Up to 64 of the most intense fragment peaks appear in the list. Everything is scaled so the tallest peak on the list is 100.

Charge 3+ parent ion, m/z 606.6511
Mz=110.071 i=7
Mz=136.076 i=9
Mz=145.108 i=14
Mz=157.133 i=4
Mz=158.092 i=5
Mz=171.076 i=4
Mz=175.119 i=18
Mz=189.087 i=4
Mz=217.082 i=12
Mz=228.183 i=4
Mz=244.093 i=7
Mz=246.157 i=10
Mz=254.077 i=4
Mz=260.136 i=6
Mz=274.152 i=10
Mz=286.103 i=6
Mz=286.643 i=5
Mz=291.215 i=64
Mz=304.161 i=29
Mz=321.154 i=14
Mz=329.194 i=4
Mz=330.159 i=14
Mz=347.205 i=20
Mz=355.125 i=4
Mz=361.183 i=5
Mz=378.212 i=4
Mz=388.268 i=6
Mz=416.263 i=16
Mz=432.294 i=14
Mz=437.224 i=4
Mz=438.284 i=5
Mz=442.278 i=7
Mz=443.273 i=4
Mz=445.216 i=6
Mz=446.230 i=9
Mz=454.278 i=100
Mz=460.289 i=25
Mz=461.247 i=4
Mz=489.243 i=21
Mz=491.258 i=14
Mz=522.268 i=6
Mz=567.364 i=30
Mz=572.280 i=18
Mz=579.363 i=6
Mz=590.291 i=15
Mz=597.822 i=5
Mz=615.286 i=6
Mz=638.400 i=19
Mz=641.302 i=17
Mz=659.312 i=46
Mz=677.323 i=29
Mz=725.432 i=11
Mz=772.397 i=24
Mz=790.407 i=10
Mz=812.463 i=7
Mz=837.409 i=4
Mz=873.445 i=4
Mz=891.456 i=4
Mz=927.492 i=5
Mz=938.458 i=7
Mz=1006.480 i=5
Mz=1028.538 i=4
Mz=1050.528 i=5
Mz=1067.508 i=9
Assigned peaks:
  136.076 Y immonium
  145.108 tag ion
  171.076 TS-H2O internal
  189.087 TS internal
  217.082 TD internal
  260.136 b1
  291.215 y1
  361.183 b2
  454.278 y2
  461.247 a3
  489.243 b3
  567.364 y3
  572.280 b4-H2O
  590.291 b4
  638.400 y4
  659.312 b5-H2O
  677.323 b5
  725.432 y5
  772.397 b6-H2O
  790.407 b6
  812.463 y6
  873.445 b7-H2O
  891.456 b7
  927.492 y7
  1006.480 b8
  1028.538 y8
Call: (itraq4)-DTQTSITDSSAIYK(itraq4) [0.99]
Modified residues: an iTRAQ 4-plex tag on the N-terminus and an iTRAQ 4-plex tag on K14
Chemical formula: C72[13C]6H128N18[15N]2O29
Explained intensity: 58%
Backbone bonds with an ion: 13 of 13
Protein match: Signal recognition particle receptor subunit beta (Srprb, P47758)
Position in protein: 89-102
Protein's organism: Mus musculus
Measured neutral mass: 1816.931 Da
Order not shown by the fragments: none

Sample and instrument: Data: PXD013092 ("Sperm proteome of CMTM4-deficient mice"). The sample was prepared from Mus musculus. Sample details: material: sperm; itraq mix: Cmtm4 knockout and wild type. Proteins were cut into peptides with trypsin. Instrument = Q Exactive.